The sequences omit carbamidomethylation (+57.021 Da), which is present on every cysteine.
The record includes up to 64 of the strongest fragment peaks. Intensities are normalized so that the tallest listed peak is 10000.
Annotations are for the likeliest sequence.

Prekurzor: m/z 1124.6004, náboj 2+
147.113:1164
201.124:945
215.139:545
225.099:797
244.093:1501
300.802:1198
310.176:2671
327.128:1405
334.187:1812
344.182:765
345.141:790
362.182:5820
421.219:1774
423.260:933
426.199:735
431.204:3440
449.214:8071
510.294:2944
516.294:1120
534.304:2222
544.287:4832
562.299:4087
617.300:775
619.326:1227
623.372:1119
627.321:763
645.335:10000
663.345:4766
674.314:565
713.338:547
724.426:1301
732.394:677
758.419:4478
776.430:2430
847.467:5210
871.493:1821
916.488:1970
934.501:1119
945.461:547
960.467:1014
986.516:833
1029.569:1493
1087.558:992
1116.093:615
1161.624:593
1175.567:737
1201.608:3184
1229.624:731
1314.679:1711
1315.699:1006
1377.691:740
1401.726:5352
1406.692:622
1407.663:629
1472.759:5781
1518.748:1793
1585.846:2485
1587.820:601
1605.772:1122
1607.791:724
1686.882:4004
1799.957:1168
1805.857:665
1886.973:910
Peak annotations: y(1) (147.113), y(2) (310.176), y(3) (423.260), y(4) (510.294), y(5) (623.372), y(6) (724.426), y(7) (871.493), y(8) (986.516), y(9) (1087.558), y(10) (1201.608), y(12) (1401.726), y(13) (1472.759), y(14) (1585.846), y(15) (1686.882), b(3) (362.182), b(4) (449.214), b(5) (562.299), b(6) (663.345), b(7) (776.430), b(8) (847.467), b(9) (934.501), b(11) (1161.624), b(13) (1377.691), b(4)-H2O (431.204), b(5)-H2O (544.287), b(6)-H2O (645.335), b(7)-H2O (758.419), b(9)-H2O (916.488), b(10)-H2O (1029.569), b(15)-H2O (1607.791), a(3) (334.187), a(4) (421.219), a(5) (534.304), int. SL (201.124), int. LT (215.139), int. HS (225.099)
Rank 1: [Gln->pyro-Glu]-QLHSLTLASINTDFTLSLYK (confidence 99%)
Modified residues: cyclisation to pyroglutamate on the N-terminus; Explained intensity: 80%; Observed mass: 2247.186 Da; Stretches of unproven order: Q1-H3

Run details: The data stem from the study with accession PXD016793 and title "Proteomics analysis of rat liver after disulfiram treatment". Species sampled: Rattus norvegicus. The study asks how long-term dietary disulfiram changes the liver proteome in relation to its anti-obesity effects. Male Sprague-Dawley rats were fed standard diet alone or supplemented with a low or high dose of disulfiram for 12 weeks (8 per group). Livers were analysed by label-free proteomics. Sample conditions: strain: Sprague-Dawley; material: liver; treatment: none (standard diet alone); dose: 0 mg/kg body weight; medium: standard diet; time: 12 weeks. Digestion of the proteins employed trypsin. Acquired on Q Exactive with HCD.